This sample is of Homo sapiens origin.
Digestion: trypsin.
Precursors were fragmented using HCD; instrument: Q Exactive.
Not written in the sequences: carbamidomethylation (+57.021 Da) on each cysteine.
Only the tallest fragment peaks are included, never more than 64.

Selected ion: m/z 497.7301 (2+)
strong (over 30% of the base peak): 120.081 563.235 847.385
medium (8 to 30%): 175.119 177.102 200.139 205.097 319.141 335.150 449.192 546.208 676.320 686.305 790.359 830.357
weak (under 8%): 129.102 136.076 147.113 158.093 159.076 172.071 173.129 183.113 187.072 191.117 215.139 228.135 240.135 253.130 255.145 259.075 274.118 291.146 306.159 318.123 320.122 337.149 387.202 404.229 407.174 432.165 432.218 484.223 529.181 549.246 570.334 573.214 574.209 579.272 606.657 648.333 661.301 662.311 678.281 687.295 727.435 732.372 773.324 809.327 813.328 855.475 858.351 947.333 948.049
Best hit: FGNINNCR (confidence 99%)
PTMs: only the fixed ones | Monoisotopic mass: 993.4450 Da | Bonds covered: 7 of 7 | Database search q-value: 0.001 | Taxon: Homo sapiens | Peptide ends: one end was not made by the enzyme | Order not fixed by the main ion series: none
Fragment assignments:
mz,ion
120.081,imm(F)
158.093,y1-NH3
172.071,int GN
175.119,y1
177.102,a2
200.139,int NI-CO
205.097,b2
228.135,int NI
291.146,a3
318.123,y2-NH3
319.141,b3
335.150,y2
432.165,y3-NH3
449.192,y3
546.208,y4-NH3
563.235,y4
676.320,y5
790.359,y6
830.357,y7-NH3
847.385,y7